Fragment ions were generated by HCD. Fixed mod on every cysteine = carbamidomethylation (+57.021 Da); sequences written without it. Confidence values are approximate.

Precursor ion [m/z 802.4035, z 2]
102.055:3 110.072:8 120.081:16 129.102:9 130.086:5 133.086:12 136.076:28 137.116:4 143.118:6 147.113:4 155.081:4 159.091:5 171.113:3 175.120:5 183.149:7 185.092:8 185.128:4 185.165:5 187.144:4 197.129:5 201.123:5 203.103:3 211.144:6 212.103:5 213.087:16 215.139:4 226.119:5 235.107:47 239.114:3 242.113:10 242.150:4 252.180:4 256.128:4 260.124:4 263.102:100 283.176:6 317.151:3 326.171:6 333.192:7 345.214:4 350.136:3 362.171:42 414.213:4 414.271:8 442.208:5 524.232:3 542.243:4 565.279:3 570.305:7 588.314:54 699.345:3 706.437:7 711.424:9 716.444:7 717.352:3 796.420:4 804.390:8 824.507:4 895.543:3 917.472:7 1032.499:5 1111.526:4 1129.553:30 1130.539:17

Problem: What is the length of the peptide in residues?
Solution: Residue count: 14.

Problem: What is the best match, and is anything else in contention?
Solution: {"DFVIPDISEPGTWK": "confident, 99%"}

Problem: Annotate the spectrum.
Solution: 147.113 [y1]; 333.192 [y2]; 588.314 [y5]; 717.352 [y6]; 804.390 [y7]; 917.472 [y8]; 1032.499 [y9]; 1129.553 [y10]; 565.279 [y10^2]; 263.102 [b2]; 362.171 [b3]; 129.102 [y1-18]; 130.086 [y1-17]; 570.305 [y5-18]; 699.345 [y6-18]; 235.107 [a2]; 155.081 [int PG]; 183.149 [int IP-28]; 185.092 [int PD-28]; 201.123 [int IS]; 211.144 [int IP]; 213.087 [int PD]; 256.128 [int PGT]; 326.171 [int IPD]; 442.208 [int PGTW]; 542.243 [int PDISE]; 102.055 [imm. E]; 120.081 [imm. F]; 159.091 [imm. W]